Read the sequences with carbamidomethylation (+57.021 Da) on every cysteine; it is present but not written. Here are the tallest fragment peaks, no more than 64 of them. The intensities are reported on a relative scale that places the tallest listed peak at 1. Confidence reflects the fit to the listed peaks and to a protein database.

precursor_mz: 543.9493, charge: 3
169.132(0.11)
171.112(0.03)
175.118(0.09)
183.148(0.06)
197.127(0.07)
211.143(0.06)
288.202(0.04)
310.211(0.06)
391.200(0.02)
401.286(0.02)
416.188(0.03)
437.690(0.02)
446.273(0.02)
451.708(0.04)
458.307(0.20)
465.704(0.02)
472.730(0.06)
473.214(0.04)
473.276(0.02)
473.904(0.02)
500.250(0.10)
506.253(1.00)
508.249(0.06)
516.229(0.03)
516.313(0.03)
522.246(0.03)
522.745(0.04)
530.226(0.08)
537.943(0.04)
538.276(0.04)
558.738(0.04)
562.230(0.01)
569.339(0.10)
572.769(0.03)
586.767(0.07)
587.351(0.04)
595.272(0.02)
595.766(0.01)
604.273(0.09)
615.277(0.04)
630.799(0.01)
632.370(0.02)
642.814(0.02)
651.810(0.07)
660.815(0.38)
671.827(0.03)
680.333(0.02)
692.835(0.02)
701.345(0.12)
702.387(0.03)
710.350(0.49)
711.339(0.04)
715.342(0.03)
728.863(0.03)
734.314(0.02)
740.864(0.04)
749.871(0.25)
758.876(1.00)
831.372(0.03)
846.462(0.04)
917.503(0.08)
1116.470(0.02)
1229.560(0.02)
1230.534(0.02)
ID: LPVLYVAYAEGLIR with an iron(III) ion in place of three protons (+52.911 Da); the site is not settled
Conf.: fairly confident
Neutral mass: 1628.826 Da
Peaks accounted for: 171.11: internal-VA | 175.12: y1 | 183.15: a2 | 211.14: b2 | 288.20: y2 | 310.21: b3 | 401.29: y3 | 437.69: y7++ | 458.31: y4 | 473.28: internal-PVLY | 473.90: y12+++ | 506.25: y13+++ | 522.75: y9++ | 537.94: parent-H2O+++ | 538.28: parent-NH3+++ | 595.27: y10-H2O++ | 595.77: y10-NH3++ | 604.27: y10++ | 651.81: y11-H2O++ | 660.82: y11++ | 701.35: y12-H2O++ | 710.35: y12++ | 749.87: y13-H2O++ | 758.88: y13++ | 1229.56: b11

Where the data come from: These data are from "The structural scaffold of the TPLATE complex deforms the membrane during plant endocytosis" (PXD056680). The sample was sourced from Arabidopsis thaliana. The enzyme used for digestion was trypsin.